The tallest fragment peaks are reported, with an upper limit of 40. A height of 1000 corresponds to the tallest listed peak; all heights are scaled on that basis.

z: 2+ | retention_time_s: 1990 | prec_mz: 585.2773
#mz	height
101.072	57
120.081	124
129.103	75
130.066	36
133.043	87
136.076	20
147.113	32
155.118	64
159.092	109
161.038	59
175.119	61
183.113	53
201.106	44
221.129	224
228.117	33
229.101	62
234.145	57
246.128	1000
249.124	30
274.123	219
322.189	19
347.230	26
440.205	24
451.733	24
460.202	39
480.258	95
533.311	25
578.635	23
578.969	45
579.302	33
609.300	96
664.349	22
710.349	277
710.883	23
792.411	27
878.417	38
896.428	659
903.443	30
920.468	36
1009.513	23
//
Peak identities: imm(F) = 120.081, a1 = 133.043, imm(W) = 159.092, y1 = 175.119, a2 = 246.128, b2 = 274.123, y2 = 322.189, y7-NH3^2 = 440.205, b3 = 460.202, y4 = 480.258, y5 = 609.300, y6 = 710.349, y7-H2O = 878.417, y7 = 896.428, y8 = 1009.513
Candidates, best first:
#1 C(+57.02)IWTESAFR - near certain
Molecular formula: C52H76N14O15S
Monoisotopic mass: 1168.5335 Da
Precursor mass error: +5.6 ppm
Intensity explained: 71%
Bonds covered: 7 of 8
Protein match: Large ribosomal subunit protein uL4 (RPL4, P36578)
Location: 250-258
Protein's organism: Homo sapiens
Order taken from the database: S6-A7

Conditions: Sample: Homo sapiens. For these spectra the fragmentation method was HCD.